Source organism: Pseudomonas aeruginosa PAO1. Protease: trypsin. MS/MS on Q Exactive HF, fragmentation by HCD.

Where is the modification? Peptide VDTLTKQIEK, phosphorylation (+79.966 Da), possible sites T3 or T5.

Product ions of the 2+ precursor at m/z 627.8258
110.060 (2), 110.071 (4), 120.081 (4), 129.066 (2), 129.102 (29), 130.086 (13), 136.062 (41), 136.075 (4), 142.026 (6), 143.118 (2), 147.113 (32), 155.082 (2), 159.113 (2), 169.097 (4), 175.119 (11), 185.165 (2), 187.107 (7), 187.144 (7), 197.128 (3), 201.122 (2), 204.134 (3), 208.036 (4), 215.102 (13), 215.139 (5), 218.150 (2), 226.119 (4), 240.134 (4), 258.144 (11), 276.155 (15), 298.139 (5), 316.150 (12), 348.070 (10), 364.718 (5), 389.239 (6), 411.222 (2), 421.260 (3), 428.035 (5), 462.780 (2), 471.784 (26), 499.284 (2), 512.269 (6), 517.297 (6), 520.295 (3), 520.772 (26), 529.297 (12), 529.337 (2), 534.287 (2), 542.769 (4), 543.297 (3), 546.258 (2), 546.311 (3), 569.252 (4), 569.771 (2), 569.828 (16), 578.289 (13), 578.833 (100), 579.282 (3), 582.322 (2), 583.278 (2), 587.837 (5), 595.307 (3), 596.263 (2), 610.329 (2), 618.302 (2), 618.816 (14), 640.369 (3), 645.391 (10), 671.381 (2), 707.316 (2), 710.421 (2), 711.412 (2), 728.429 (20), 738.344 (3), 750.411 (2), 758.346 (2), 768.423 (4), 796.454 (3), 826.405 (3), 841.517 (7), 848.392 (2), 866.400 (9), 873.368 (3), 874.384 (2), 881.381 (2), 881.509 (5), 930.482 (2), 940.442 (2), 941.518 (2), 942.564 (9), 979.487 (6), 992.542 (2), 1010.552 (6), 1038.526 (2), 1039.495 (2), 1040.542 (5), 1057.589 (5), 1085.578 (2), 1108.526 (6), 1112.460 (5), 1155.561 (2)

The modification is located at T5, i.e. VDTLT[Phospho]KQIEK. The observation of b3 at 316.150 and y6 at 826.405 is consistent with T5 and inconsistent with T3.

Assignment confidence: almost certain
Identified fragments:
129.102,y1-H2O
130.086,y1-NH3
147.113,y1
187.107,a2
187.144,internal TL-CO
197.128,internal TL-H2O
215.102,b2
215.139,internal TL
258.144,y2-H2O
276.155,y2
298.139,b3-H2O
316.150,b3
364.718,y6-H3PO4++
389.239,y3
411.222,b4-H2O
421.260,y7-H3PO4++
471.784,y8-H3PO4++
499.284,y4-H2O
512.269,b5-H3PO4
517.297,y4
520.772,y8++
529.297,y9-H3PO4++
546.258,b9-NH3++
569.771,y9-NH3++
578.289,y9++
578.833,prec-H3PO4++
618.816,prec-H2O++
640.369,b6-H3PO4
645.391,y5
728.429,y6-H3PO4
738.344,b6
768.423,b7-H3PO4
826.405,y6
841.517,y7-H3PO4
848.392,b7-H2O
866.400,b7
881.509,b8-H3PO4
942.564,y8-H3PO4
979.487,b8
1010.552,b9-H3PO4
1040.542,y8
1057.589,y9-H3PO4
1108.526,b9
1155.561,y9